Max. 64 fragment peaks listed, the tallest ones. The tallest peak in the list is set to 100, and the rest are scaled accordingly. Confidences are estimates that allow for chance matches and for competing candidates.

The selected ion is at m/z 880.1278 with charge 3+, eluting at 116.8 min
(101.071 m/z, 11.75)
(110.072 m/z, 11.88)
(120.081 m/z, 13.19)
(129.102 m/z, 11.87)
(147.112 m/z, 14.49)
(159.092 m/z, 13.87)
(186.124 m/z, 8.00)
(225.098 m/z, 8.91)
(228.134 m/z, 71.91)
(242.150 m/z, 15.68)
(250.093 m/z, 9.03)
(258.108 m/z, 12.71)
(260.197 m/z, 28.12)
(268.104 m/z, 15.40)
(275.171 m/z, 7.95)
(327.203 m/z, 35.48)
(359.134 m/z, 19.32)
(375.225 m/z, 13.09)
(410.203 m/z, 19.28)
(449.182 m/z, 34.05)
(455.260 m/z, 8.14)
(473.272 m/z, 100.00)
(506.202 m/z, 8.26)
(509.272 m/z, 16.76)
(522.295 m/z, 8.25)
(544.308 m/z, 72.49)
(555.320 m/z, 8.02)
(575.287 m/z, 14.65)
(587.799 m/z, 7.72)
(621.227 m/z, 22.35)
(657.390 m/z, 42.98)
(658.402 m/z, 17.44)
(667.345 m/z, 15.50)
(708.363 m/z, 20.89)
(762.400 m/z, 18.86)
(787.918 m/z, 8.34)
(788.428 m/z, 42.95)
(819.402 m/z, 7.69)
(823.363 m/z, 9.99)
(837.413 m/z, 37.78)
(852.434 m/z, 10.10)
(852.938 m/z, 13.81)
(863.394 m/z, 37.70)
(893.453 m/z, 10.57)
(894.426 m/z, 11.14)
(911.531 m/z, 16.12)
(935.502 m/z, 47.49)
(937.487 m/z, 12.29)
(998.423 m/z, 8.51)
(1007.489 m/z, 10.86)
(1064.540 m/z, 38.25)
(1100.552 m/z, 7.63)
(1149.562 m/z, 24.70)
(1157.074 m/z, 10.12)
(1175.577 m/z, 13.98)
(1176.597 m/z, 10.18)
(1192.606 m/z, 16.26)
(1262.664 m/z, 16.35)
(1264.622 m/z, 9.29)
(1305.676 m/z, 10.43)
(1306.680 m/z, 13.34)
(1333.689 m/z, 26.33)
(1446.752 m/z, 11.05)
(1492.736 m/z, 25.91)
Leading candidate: GDIP(+15.99)GVVAFYGGLIAQEVLKNC(+57.02)SSK
Estimated probability: 35%
Peak assignments: {"935.502": "y8", "1064.540": "y9", "1149.562": "b12", "410.203": "y7-NH3^2+", "1262.664": "b13", "1192.606": "y10", "147.112": "y1", "1175.577": "y10-NH3", "120.081": "imm. F", "129.102": "y1-H2O", "101.071": "imm. Q", "1446.752": "b15", "587.799": "y10-H2O^2+", "819.402": "y7-NH3"}

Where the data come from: Proteins were digested with trypsin. The fragments were produced by HCD.